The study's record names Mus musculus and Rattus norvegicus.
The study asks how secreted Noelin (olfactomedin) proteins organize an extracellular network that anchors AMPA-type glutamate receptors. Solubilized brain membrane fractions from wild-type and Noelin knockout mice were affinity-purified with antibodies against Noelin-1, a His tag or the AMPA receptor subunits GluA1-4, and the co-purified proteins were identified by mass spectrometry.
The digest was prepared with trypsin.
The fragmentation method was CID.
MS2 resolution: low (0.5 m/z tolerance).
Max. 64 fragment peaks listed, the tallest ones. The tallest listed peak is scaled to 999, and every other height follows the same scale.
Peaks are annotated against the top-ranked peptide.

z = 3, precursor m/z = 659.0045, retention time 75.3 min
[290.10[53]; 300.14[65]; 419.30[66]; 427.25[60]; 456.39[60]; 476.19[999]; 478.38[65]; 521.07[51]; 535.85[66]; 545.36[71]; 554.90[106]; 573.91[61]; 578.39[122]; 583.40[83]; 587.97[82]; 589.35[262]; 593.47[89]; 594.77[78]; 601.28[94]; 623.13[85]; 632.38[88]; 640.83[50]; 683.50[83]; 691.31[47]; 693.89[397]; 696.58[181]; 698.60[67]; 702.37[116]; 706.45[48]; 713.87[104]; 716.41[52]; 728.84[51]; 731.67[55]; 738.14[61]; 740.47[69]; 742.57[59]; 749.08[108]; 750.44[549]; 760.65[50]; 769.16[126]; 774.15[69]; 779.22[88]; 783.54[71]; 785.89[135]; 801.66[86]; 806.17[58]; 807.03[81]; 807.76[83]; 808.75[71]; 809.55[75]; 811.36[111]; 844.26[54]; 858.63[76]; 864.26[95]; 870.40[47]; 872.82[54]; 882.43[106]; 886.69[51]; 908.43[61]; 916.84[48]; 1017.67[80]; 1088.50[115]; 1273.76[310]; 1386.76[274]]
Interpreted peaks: y2 at 290.10 | y3 at 419.30 | y4 at 476.19 | b5 at 583.40 | y5 at 589.35 | b12 2+ at 693.89 | b6 at 696.58 | y6 at 702.37 | b13 2+ at 750.44 | b14 2+ at 779.22 | b8 at 882.43 | b11 at 1273.76 | b12 at 1386.76
Plausible peptides: {"LLNEIIADFDELLGEDR": "99%"}
Modifications: none
Theoretical neutral mass: 1973.9946 Da
Explained intensity: 48%
Residues the ladder does not order: L1-I5, A7-D8, F9-E11, D16-R17